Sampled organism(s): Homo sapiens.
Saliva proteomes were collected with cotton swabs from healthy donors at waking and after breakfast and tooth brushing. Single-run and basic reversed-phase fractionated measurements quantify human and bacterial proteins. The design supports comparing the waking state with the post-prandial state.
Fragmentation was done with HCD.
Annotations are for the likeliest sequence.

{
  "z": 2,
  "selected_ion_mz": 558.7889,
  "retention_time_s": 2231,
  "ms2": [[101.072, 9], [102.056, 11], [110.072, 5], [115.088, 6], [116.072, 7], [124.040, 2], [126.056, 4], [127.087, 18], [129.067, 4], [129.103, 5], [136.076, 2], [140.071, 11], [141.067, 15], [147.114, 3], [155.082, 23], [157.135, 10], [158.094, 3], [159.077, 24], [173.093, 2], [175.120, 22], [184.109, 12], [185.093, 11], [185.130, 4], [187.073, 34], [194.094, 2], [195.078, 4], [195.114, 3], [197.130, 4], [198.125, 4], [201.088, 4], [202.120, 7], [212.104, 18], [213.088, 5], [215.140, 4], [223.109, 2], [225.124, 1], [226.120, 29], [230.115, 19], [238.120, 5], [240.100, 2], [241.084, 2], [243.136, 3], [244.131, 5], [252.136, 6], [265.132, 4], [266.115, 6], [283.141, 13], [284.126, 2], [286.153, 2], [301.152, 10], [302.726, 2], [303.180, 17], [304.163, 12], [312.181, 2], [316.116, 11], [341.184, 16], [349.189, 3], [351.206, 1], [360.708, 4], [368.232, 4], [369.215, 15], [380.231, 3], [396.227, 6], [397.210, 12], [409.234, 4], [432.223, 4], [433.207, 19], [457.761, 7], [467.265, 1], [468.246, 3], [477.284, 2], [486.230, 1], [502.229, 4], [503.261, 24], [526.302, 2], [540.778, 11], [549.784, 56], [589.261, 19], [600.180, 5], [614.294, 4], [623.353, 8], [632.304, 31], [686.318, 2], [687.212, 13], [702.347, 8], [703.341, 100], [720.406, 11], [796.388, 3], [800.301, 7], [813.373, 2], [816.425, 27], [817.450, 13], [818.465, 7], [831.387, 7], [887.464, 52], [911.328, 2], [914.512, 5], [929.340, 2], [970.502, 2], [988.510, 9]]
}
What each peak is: 175.120 is y1 +R | 303.180 is y2 +Q | 432.223 is y3 +E | 503.261 is y4 +A | 632.304 is y5 +E | 703.341 is y6 +A | 816.425 is y7 +I | 887.464 is y8 +A | 988.510 is y9 +T | 230.115 is b2 +QT | 301.152 is b3 +A | 158.094 is y1-NH3 | 286.153 is y2-NH3 | 486.230 is y4-NH3 | 614.294 is y5-H2O | 686.318 is y6-NH3 | 970.502 is y9-H2O | 212.104 is b2-H2O | 213.088 is b2-NH3 | 283.141 is b3-H2O | 284.126 is b3-NH3 | 396.227 is b4-H2O | 397.210 is b4-NH3 | 467.265 is b5-H2O | 468.246 is b5-NH3 | 796.388 is b8-H2O | 101.072 is a1 | 202.120 is a2 | 549.784 is precursor-H2O++ | 155.082 is int. TA-H2O | 157.135 is int. AI-CO | 173.093 is int. TA | 185.130 is int. AI | 201.088 is int. AE | 102.056 is immonium E
Putative peptide: QTAIAEAEQR, confident
Elemental formula: C45H77N15O18
Mass error: +5.5 ppm
Intensity explained: 52%
Measured neutral mass: 1115.563 Da